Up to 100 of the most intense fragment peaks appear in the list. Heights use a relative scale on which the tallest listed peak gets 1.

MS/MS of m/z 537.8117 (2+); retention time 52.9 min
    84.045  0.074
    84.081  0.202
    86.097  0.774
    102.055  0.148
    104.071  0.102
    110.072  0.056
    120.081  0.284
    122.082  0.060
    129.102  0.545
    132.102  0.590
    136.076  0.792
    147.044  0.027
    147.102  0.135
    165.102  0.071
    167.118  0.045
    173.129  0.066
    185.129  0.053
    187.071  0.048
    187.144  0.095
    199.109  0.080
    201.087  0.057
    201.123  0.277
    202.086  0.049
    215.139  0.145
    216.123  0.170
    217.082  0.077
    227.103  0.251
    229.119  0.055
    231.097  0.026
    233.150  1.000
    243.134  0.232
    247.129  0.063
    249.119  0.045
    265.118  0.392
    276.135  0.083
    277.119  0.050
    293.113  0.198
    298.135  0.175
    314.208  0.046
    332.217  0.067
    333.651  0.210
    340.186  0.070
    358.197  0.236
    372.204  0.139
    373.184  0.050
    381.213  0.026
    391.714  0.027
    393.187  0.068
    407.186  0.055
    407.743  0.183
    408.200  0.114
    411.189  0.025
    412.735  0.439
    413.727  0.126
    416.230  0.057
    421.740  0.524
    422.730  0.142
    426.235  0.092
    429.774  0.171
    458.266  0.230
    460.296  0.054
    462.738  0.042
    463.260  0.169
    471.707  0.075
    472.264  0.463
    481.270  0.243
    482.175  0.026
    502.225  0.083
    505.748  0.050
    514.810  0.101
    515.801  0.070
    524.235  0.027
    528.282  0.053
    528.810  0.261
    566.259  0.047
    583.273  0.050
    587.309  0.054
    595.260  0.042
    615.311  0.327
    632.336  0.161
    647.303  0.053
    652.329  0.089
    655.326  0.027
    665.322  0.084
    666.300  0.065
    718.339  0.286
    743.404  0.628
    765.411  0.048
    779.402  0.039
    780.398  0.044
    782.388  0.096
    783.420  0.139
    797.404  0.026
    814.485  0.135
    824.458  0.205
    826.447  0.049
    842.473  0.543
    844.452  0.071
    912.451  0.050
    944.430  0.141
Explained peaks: {"84.05": "immonium E-H2O", "84.08": "immonium K-NH3", "86.10": "immonium L/I", "102.06": "immonium E", "132.10": "y1", "173.13": "int. VT-CO", "201.12": "int. VT", "215.14": "y2-H2O", "217.08": "b2", "233.15": "y2", "243.13": "int. EI", "314.21": "y3-H2O", "332.22": "y3", "372.20": "b6++", "373.18": "b3", "412.74": "b7-H2O++", "421.74": "b7++", "429.77": "y7++", "463.26": "b8-H2O++", "472.26": "b8++", "502.23": "b4", "528.81": "p-H2O++", "615.31": "b5", "743.40": "b6", "824.46": "b7-H2O", "842.47": "b7"}
Sequences that fit:
1) TDREIKVTL [99%]
Modified residues: none
Mass error: +0.7 ppm
Share of listed intensity explained: 48%
Bonds covered: 7 of 8
From protein: Cyclin-dependent kinase 4 (CDK4, P11802)
Protein positions: 83-91
Protein's organism: Homo sapiens
Neutral mass: 1073.609 Da
Probable second peptide in the scan: YEKPEAPEL, charge 2, m/z 538.27; its peaks: b2 293.11, y3 358.20, b5 647.30, y6 655.33, b6 718.34, y7 783.42, b8 944.43

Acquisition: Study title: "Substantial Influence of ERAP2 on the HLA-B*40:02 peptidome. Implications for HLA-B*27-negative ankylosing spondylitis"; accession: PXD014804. Organism(s): Homo sapiens. Recorded for this sample: strain: HMy2.C1R transfected with HLA-B*40:02; material: B lymphoblastoid cells; extract: HLA class I-bound peptides (W6/32 immunoaffinity, acid elution). Undigested sample; no protease applied. MS2 spectra: HCD, acquired on Q Exactive.